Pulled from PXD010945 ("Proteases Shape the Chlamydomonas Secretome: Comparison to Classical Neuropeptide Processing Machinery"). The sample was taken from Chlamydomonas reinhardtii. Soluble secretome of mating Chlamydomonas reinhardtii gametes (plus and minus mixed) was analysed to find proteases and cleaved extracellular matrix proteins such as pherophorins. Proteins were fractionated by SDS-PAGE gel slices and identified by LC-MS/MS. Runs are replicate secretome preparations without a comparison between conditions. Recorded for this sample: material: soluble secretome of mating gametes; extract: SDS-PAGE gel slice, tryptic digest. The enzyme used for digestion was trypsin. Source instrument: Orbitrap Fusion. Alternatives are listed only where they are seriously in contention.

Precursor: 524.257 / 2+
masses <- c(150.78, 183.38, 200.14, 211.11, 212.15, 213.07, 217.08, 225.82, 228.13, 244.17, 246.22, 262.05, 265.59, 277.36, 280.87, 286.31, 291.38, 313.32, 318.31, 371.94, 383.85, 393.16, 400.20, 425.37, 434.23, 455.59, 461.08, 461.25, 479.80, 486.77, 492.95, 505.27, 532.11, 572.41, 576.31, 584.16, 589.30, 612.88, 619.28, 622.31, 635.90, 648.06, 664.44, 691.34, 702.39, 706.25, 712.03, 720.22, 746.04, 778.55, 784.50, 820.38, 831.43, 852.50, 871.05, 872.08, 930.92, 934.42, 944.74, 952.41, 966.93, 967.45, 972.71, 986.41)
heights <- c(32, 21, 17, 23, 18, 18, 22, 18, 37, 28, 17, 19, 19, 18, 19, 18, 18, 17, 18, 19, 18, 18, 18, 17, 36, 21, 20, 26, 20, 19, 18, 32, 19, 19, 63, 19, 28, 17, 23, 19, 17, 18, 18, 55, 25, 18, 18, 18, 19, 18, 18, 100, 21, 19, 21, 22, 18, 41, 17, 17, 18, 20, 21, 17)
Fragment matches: 434.23 -> y4, 505.27 -> y5, 576.31 -> y6, 691.34 -> y7, 820.38 -> y8, 934.42 -> y9, 228.13 -> b2, 211.11 -> b2-17, 200.14 -> a2
Proposed peptide: LNEDAATSAR (confidence 99%)
Mods: none | Formula: C41H70N14O18 | Explained intensity: 27% | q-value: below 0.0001 | Protein's organism: Chlamydomonas reinhardtii | Measured neutral mass: 1046.499 Da | Residues the ladder does not order: T7-R10